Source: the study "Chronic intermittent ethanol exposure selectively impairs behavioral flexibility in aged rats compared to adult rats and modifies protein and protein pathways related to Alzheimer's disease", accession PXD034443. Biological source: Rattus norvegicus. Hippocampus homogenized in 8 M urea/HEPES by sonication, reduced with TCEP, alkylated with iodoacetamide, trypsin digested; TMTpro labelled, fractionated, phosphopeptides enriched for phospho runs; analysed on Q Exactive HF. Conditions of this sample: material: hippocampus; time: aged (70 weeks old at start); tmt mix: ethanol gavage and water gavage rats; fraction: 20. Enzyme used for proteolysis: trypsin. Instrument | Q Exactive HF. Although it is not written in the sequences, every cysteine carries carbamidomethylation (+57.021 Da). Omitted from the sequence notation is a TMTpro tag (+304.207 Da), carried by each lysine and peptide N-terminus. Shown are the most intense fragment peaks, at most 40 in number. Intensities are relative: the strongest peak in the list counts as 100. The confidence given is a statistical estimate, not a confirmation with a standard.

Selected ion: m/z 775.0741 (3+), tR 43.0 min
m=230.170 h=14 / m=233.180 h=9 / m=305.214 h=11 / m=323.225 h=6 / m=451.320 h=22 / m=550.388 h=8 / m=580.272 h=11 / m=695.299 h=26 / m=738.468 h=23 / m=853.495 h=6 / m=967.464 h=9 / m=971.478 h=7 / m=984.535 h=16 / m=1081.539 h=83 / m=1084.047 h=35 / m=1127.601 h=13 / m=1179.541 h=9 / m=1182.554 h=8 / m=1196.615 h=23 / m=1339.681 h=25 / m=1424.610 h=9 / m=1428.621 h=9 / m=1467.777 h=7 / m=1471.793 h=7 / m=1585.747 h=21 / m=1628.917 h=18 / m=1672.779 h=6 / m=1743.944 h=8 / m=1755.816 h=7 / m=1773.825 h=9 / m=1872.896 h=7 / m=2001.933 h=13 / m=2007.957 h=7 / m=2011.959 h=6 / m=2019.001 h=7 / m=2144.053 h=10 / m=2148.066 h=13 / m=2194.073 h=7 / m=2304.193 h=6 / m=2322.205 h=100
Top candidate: CDDKPDMDSTVK 0.99
Modifications: only the fixed ones
Chemical formula: C79[13C]21H166N18[15N]6O33S2
Calculated mass: 2322.2017 Da
Precursor mass error: -0.5 ppm
Explained intensity: 41%
Bonds covered: 9 of 11
Fragment annotation: 695.299 b3; 1339.681 b6; 1196.615 y8; 738.468 y4; 451.320 y1; 1585.747 b8; 1628.917 y9; 984.535 y6; 1127.601 b4; 305.214 cleaved tag; 580.272 b2; 1773.825 b10; 550.388 y2; 1743.944 y10; 1755.816 b10-H2O; 1872.896 b11; 853.495 y5; 1672.779 b9